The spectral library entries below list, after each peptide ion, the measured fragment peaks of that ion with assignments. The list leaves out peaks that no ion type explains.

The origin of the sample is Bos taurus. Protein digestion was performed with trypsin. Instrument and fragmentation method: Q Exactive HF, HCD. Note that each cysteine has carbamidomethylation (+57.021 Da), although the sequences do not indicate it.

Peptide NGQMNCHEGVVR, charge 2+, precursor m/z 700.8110
1) 110.071 19 Imm-H
2) 172.072 24 b2
3) 175.119 80 y1
4) 186.086 16 internal GQ
5) 187.070 12 internal EG
6) 257.162 12 y2-NH3
7) 274.186 20 y2
8) 283.103 29 b3-NH3
9) 300.129 73 b3
10) 430.274 51 y4
11) 551.250 27 y9++
12) 559.317 43 y5
13) 606.270 22 y10-H2O++
14) 606.774 24 y10-NH3++
15) 635.276 13 y11-NH3++
16) 643.786 22 y11++
17) 692.299 57 prec-NH3++
18) 696.379 61 y6
19) 856.408 66 y7
20) 970.453 100 y8
21) 1084.469 11 y9-NH3
22) 1101.491 100 y9
Confidence in the match: secure, 99%

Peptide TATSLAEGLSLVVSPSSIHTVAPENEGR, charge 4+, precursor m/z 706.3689
1) 110.071 30 Imm-H
2) 145.097 36 a2
3) 171.112 16 internal GL
4) 173.092 45 b2
5) 173.128 28 internal SL-CO
6) 175.119 27 y1
7) 185.092 17 internal SP
8) 201.123 29 internal SL
9) 232.142 15 y2
10) 341.144 17 internal PEN
11) 456.247 15 b5-H2O
12) 527.281 15 b6-H2O
13) 546.265 18 y10-H2O++
14) 555.268 25 y10++
15) 701.318 76 y6
16) 713.342 22 b8-H2O
17) 731.349 17 b8
18) 738.364 25 y14-H2O++
19) 747.368 100 y14++
20) 772.353 80 y7
21) 781.880 22 y15-H2O++
22) 790.885 94 y15++
23) 826.431 17 b9-H2O
24) 831.412 21 y16-H2O++
25) 840.420 73 y16++
26) 844.437 18 b9
27) 871.425 54 y8
28) 889.957 35 y17++
29) 890.456 46 y17++ isotope
30) 913.463 41 b10-H2O
31) 972.473 81 y9
32) 1026.545 23 b11-H2O
33) 1109.532 93 y10
Confidence in the match: secure, 99%